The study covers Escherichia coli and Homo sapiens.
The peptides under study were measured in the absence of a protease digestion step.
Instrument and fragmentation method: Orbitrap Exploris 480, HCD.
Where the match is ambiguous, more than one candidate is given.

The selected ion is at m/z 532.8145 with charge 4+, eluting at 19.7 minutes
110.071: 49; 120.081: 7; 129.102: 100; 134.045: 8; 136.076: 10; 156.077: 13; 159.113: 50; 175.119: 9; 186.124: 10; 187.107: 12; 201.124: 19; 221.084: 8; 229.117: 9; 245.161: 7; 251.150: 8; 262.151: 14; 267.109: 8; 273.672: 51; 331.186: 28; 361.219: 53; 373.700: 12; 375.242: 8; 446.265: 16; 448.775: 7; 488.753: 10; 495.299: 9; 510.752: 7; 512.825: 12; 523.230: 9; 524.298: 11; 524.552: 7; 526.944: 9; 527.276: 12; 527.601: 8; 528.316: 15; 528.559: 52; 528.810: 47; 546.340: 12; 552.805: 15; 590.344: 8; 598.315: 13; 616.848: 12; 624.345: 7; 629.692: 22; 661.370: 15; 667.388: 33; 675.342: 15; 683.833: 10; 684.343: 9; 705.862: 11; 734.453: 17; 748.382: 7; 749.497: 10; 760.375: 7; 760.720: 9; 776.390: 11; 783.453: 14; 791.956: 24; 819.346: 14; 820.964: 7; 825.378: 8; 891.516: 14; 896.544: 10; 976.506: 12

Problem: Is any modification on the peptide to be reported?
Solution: Negative.

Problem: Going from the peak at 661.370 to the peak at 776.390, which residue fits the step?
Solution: Gap: 115.020 | Match: aspartate (D) | Residue mass: 115.027

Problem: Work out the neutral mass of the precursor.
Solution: With 1.00728 as the proton mass, (m/z − 1.00728) × 4 = 2127.229 Da.

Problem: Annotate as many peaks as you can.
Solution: 110.071 is immonium H | 120.081 is immonium F | 159.113 is int. VS-CO | 175.119 is y1 | 186.124 is int. GK | 187.107 is int. VS | 201.124 is int. SL | 229.117 is int. LD | 245.161 is y4++ | 262.151 is y2 | 273.672 is y5++ | 331.186 is y6++ | 361.219 is y3 | 375.242 is b6++ | 448.775 is b7++ | 488.753 is y9++ | 512.825 is b8++ | 528.316 is b13+++ | 528.559 is precursor-NH3++++ | 528.810 is precursor-NH3++++ iso1 | 546.340 is y5 | 552.805 is y10++ | 616.848 is y11++ | 629.692 is y16+++ | 661.370 is y6 | 667.388 is y17+++ | 734.453 is b12++ | 776.390 is y7 | 783.453 is b13-NH3++ | 791.956 is b13++ | 896.544 is b7 | 976.506 is y9

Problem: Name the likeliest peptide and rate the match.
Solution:
1. KLLRTHFKKSLDDGKVSR, high

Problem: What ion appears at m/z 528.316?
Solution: The signal at m/z 528.316 corresponds to b13+++, namely the first 13 residues (KLLRTHFKKSLDD), charge 3+.

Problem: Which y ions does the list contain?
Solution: y1, y2, y3, y4, y5, y6, y7, y9, y10, y11, y16 and y17.

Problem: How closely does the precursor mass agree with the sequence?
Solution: The calculated m/z is 532.8142, so the error is +0.6 ppm.

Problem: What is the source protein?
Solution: SEC23-interacting protein (SEC23IP, Q9Y6Y8, Homo sapiens), residues 477 to 494.